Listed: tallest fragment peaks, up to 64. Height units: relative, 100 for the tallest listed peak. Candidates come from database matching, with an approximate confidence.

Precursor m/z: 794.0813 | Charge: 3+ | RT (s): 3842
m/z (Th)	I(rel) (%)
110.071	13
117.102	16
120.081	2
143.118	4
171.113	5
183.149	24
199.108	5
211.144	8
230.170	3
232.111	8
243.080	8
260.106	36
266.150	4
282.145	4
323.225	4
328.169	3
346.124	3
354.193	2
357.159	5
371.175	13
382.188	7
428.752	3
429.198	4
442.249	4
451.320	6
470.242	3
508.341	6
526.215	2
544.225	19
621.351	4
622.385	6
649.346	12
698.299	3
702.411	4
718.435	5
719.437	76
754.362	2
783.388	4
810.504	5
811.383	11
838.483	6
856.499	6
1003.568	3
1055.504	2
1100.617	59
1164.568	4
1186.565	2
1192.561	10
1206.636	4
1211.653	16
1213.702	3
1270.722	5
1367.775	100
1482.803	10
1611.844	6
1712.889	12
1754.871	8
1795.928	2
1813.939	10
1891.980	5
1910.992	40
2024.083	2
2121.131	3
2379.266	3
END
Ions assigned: 110.071 -> imm(H), 120.081 -> imm(F), 143.118 -> GL-CO internal, 171.113 -> GL internal, 183.149 -> PL-CO internal, 199.108 -> PT internal, 211.144 -> PL internal, 232.111 -> a2, 260.106 -> b2, 346.124 -> TED internal, 357.159 -> b3, 371.175 -> C[+57.0215]PL internal, 382.188 -> PFH internal, 428.752 -> y5 2+, 429.198 -> PTTE internal, 442.249 -> a4, 451.320 -> y1, 470.242 -> b4, 508.341 -> y2, 544.225 -> PTTED internal, 622.385 -> y3, 649.346 -> PGLPFH internal, 702.411 -> y4-NH3, 719.437 -> y4, 856.499 -> y5, 1003.568 -> y6, 1100.617 -> y7, 1213.702 -> y8, 1270.722 -> y9, 1367.775 -> y10, 1482.803 -> y11, 1611.844 -> y12, 1712.889 -> y13, 1795.928 -> y14-H2O, 1813.939 -> y14, 1910.992 -> y15, 2024.083 -> y16, 2121.131 -> y17
Plausible peptides:
#1 VC[+57.0215]PLPTTEDPGLPFHPNGK[+304.2071], secure, 99%
PTMs: carbamidomethylation on C2 and a TMTpro tag on K19 | Elemental formula: C101[13C]7H167N25[15N]2O31S | Calculated monoisotopic mass: 2379.2218 Da | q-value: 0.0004

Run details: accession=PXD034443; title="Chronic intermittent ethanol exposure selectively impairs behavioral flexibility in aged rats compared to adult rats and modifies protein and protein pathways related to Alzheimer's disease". Material from Rattus norvegicus was analysed. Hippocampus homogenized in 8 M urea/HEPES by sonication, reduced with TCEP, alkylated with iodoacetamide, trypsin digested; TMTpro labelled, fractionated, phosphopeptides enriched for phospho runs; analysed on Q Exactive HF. Conditions of this sample: material: hippocampus; time: young adult (8 weeks old at start); tmt mix: ethanol gavage and water gavage rats; fraction: 20. Peptides were produced with trypsin as the protease. MS used: Q Exactive HF.